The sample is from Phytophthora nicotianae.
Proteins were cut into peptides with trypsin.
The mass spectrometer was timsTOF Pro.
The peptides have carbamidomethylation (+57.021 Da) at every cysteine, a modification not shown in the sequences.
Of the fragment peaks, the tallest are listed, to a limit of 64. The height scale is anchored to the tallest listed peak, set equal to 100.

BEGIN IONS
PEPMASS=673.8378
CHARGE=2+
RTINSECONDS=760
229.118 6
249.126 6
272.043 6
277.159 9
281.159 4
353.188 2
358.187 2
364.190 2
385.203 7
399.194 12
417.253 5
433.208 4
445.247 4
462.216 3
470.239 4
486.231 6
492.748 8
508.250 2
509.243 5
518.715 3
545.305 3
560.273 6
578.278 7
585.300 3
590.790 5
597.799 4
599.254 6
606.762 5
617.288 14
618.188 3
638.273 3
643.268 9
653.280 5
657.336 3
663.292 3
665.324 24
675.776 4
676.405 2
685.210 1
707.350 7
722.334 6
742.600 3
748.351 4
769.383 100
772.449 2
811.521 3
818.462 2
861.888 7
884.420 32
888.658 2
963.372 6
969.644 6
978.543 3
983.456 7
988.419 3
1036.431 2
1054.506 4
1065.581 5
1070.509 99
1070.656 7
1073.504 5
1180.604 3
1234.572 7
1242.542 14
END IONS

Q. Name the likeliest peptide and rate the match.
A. LYSVDPSVSHDK (99%)

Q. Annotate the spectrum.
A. 277.159: b2; 364.190: b3; 385.203: y7^2+; 399.194: y3; 445.247: b4-H2O; 486.231: y4; 508.250: int. PSVSH; 560.273: b5-H2O; 578.278: b5; 585.300: y5; 617.288: y11^2+; 657.336: b6-H2O; 665.324: p-NH3^2+; 769.383: y7; 884.420: y8; 1070.509: y10

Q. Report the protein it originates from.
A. DNA-directed RNA polymerases I and III subunit (AM588_10008769, A0A0W8DUL0), residues 94 to 105; number of other genes with the same peptide: 15.

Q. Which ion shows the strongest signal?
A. m/z 769.383, ion y7, the last 7 residues (PSVSHDK), charge 1+.

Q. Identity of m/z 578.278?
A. It is b5 at m/z 578.278: the first 5 residues (LYSVD), charge 1+.

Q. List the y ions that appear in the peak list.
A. y3, y4, y5, y7, y8, y10 and y11.